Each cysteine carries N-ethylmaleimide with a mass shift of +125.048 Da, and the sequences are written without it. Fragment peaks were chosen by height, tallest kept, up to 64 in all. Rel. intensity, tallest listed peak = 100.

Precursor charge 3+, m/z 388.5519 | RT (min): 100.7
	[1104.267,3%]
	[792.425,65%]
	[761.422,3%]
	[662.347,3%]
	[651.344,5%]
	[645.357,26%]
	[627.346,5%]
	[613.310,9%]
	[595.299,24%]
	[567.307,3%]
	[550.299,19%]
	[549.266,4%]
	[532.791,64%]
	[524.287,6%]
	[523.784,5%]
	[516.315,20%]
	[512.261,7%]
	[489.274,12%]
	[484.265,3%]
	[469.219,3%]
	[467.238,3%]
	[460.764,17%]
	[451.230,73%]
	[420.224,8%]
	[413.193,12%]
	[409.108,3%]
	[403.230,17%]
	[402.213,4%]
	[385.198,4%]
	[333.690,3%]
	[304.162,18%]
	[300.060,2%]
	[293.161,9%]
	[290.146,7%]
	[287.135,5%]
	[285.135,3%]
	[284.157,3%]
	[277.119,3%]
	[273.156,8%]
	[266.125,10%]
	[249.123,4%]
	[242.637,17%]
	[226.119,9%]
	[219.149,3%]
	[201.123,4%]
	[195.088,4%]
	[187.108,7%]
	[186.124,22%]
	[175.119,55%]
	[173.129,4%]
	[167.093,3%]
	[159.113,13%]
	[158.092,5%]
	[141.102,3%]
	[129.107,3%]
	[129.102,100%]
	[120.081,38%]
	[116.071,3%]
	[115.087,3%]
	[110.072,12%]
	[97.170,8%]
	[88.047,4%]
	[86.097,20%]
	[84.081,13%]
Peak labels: 175.119 = y(1) +R | 290.146 = y(2) +D | 403.230 = y(3) +L | 516.315 = y(4) +L | 645.357 = y(5) +E | 792.425 = y(6) +F | 460.764 = y(7)^2+ +K | 489.274 = y(8)^2+ +G | 532.791 = y(9)^2+ +S | 187.108 = b(2) +VS | 761.422 = b(7) | 158.092 = y(1)-NH3 | 627.346 = y(5)-H2O | 523.784 = y(9)-H2O^2+ | 226.119 = b(3)-H2O | 159.113 = a(2) | 186.124 = internal-GK | 249.123 = internal-FE-CO | 273.156 = internal-SGK | 277.119 = internal-FE | 420.224 = internal-SGKF | 84.081 = Imm-K-NH3 | 86.097 = Imm-L/I | 120.081 = Imm-F | 524.287 = y(9)-H2O^2+ iso1
Best candidate: VSGKFELLDR
Estimated probability: 0.99
Mass error: -0.6 ppm | Share of listed intensity explained: 53% | Bond coverage: 9 of 9 | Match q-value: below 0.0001 | Protein's organism: Drosophila melanogaster
Likely co-fragmented peptide: AGHFVTVFER (3+), giving 266.125 = b(3) | 304.162 = y(2) | 413.193 = b(4) | 451.230 = y(3) | 512.261 = b(5) | 550.299 = y(4) | 613.310 = b(6) | 651.344 = y(5)

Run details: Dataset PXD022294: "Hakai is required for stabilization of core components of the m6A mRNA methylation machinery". Sample source (organism): Drosophila melanogaster. Sample conditions: strain: S2R+; material: cells; genotype: control knockdown (lacZ dsRNA). Cleavage enzyme: trypsin. These are HCD spectra acquired on Q Exactive Plus.